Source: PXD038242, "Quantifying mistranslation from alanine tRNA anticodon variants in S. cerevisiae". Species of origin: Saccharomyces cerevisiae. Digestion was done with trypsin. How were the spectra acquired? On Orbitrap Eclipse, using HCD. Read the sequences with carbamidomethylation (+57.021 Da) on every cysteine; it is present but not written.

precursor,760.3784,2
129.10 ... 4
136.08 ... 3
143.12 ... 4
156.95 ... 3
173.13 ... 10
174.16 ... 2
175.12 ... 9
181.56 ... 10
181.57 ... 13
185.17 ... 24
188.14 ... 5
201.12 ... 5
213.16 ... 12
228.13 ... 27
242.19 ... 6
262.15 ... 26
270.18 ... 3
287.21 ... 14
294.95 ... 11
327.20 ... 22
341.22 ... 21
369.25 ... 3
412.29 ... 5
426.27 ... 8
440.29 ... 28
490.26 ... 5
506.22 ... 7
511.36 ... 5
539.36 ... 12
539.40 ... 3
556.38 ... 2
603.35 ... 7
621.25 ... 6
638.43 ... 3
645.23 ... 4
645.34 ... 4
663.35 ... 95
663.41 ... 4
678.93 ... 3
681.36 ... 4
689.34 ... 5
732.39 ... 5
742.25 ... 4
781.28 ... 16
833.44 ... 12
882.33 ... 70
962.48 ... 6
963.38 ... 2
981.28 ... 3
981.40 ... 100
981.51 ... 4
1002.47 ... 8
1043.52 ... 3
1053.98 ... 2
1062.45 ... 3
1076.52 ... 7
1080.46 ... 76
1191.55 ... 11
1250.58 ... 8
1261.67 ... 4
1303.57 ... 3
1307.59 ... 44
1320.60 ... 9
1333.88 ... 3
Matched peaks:
175.12	y1 +R
262.15	y2 +S
506.22	y4 +ED
621.25	y5 +D
781.28	y6 +C
882.33	y7 +T
981.40	y8 +V
1080.46	y9 +V
1250.58	y10 +K[+42.0106]
1307.59	y11 +G
213.16	b2 +VL
270.18	b3 +G
440.29	b4 +K[+42.0106]
539.36	b5 +V
638.43	b6 +V
963.38	y8-H2O
1062.45	y9-H2O
185.17	a2
242.19	a3
412.29	a4
511.36	a5
173.13	internal VT-CO
201.12	internal VT
228.13	internal GK[+42.0106]
327.20	internal GK[+42.0106]V
341.22	internal LGK[+42.0106]
369.25	internal K[+42.0106]VV
426.27	internal GK[+42.0106]VV
143.12	immonium K(ac)
Top hit: VLGK[+42.0106]VVTCDEDSR
Confidence: very high
Mods: acetylation on K4 | Formula: C62H106N18O24S | Intensity explained: 67% | Backbone bonds with an ion: 10 of 12 | Peptide ends: one end was not made by the enzyme